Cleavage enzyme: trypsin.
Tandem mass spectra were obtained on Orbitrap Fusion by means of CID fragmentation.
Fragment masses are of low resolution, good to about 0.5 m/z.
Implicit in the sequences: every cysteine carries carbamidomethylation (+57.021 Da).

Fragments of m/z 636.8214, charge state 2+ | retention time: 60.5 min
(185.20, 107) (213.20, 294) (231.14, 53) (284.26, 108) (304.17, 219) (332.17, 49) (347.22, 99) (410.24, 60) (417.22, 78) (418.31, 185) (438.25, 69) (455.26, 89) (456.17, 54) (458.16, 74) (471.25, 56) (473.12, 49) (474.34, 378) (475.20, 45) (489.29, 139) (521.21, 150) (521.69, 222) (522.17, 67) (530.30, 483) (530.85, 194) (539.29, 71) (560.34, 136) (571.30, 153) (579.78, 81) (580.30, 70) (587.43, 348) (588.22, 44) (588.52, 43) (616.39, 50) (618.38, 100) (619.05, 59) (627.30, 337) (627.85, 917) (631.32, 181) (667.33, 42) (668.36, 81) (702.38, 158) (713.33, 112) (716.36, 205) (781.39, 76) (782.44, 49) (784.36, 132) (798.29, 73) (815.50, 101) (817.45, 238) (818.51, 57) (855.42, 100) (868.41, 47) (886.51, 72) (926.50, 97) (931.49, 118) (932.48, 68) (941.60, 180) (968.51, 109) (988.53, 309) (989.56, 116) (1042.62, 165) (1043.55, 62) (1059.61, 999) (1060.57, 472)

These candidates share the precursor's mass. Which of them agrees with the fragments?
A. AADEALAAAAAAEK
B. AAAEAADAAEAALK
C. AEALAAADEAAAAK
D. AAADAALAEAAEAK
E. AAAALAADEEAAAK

Choice A, AADEALAAAAAAEK. Ion matches (b and y): 14 for A, 3 for B, 4 for C, 11 for D and 7 for E.

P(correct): 99%
Annotation:
* 627.85 = precursor-H2O^2+
* 418.31 = y4
* 631.32 = y7
* 702.38 = y8
* 571.30 = b6
* 489.29 = y5
* 560.34 = y6
* 784.36 = b9
* 713.33 = b8
* 815.50 = y9
* 855.42 = b10
* 347.22 = y3
* 926.50 = b11
* 458.16 = b5
* 886.51 = y10
* 471.25 = y5-H2O
* 868.41 = y10-H2O